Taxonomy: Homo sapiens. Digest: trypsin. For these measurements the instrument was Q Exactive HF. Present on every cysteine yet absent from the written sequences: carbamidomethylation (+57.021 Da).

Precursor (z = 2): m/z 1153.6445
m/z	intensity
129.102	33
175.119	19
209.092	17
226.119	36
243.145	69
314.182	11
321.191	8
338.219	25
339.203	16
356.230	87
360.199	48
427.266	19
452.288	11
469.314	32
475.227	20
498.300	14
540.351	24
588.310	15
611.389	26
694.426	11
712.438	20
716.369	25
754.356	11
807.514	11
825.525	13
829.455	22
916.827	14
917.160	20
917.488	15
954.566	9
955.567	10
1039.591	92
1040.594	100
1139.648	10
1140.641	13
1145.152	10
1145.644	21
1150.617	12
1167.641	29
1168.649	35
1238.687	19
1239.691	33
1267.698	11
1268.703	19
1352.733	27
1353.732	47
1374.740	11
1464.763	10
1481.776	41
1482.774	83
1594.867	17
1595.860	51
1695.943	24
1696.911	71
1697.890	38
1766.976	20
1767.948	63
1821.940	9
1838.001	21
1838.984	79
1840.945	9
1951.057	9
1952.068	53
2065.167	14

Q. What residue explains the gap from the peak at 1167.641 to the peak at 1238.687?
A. Spacing 71.046 -> alanine (A), residue mass 71.037.

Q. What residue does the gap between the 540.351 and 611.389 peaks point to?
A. Between the peaks lies a gap of 71.038, matching alanine (A), for which the residue mass is 71.037.

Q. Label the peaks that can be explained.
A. y1 = 175.119, b2-NH3 = 226.119, b2 = 243.145, b3-H2O = 338.219, b3-NH3 = 339.203, b3 = 356.230, y3 = 360.199, b4-NH3 = 452.288, b4 = 469.314, y4 = 475.227, b5 = 540.351, y5 = 588.310, b6 = 611.389, b7-H2O = 694.426, b7 = 712.438, y6 = 716.369, b8-H2O = 807.514, b8 = 825.525, y7 = 829.455, b9 = 954.566, b9 M+1 = 955.567, y9 = 1039.591, y9 M+1 = 1040.594, b11 = 1139.648, b11 M+1 = 1140.641, y10-NH3 = 1150.617, y10 = 1167.641, y10 M+1 = 1168.649, y11 = 1238.687, b12 = 1267.698, y12 = 1352.733, y13 = 1481.776, y14 = 1594.867, y18 = 1951.057

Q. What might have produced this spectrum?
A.
- NKIIAATIENAQPILQIDNAR (99%)